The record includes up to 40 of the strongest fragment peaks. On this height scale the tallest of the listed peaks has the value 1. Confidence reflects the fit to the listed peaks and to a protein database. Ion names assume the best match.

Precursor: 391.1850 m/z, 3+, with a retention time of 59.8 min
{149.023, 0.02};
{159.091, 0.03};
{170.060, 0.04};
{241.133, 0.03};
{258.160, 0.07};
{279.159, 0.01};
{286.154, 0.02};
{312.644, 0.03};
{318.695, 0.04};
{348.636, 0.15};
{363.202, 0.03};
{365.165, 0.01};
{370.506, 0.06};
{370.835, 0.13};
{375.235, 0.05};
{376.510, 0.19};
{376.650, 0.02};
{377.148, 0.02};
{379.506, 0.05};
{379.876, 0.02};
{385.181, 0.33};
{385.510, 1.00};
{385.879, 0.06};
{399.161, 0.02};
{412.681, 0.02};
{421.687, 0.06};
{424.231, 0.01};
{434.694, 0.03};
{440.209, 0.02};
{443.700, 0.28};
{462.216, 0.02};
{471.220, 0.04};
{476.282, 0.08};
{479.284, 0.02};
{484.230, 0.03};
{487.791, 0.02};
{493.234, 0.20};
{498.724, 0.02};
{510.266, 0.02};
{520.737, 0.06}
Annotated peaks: no assignments
Best match: none found
Measured neutral mass: 1170.533 Da

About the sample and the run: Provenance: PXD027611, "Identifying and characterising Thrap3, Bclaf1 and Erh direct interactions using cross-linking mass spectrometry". Sample: Mus musculus. Sample details: strain: mouse embryonic stem cells; material: nuclear extract; treatment: DSSO cross-linking; extract: anti-ARID1A immunoprecipitation, high-pH reversed-phase fractionated. The peptides result from digestion with trypsin. Instrument used: Orbitrap Fusion Lumos. Fragmentation used: CID.